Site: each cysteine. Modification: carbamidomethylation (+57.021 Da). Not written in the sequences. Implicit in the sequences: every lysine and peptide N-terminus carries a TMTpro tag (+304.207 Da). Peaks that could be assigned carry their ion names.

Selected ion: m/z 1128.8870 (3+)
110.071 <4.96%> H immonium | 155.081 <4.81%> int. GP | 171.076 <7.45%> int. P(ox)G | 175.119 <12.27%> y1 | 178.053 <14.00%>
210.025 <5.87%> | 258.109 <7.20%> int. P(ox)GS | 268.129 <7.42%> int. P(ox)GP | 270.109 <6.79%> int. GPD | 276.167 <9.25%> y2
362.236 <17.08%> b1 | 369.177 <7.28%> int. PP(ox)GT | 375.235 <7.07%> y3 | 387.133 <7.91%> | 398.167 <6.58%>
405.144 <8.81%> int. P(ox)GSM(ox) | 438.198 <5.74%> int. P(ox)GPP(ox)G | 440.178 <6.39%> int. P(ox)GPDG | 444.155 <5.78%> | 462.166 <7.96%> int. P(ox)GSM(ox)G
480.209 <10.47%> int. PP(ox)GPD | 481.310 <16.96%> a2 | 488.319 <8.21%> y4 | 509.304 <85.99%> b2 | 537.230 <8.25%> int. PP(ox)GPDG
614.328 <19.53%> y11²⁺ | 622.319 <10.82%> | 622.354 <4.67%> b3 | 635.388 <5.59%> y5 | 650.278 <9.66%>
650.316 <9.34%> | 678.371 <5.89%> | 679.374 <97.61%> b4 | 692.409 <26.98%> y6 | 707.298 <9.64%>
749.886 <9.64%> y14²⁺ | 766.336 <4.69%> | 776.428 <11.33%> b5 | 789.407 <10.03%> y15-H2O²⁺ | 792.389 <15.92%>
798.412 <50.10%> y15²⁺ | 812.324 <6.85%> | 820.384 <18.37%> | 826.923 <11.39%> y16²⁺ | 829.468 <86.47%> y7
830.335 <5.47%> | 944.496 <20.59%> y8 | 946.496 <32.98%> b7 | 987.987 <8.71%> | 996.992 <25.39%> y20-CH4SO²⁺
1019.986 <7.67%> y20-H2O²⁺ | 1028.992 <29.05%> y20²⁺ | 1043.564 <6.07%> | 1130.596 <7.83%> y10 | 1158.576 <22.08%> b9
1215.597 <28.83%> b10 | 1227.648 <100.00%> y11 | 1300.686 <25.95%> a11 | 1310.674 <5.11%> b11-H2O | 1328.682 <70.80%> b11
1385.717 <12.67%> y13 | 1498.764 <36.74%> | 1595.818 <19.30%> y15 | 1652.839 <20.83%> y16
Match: GFP(ox)GPP(ox)GPDGLP(ox)GSM(ox)GPP(ox)GTPSVDHGFLVTR (75%)
Measured neutral mass: 3383.639 Da

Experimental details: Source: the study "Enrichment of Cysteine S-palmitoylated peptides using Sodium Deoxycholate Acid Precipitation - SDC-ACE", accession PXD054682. Species listed for the study: Acyrthosiphon pisum and Mus musculus. The sample: material: tissue membrane protein fraction (pooled TMT mix of six tissues); tmt channels: kidney, heart, brain, liver, brown adipose tissue, white adipose tissue (2 replicates each), tissue mixture; extract: SDC-ACE enriched de-palmitoylated peptides; method: TMTpro labelling, high pH RP fractionation, Orbitrap Exploris 480, HCD; fraction: high pH fraction 04. The peptides result from digestion with trypsin. Fragmentation by HCD.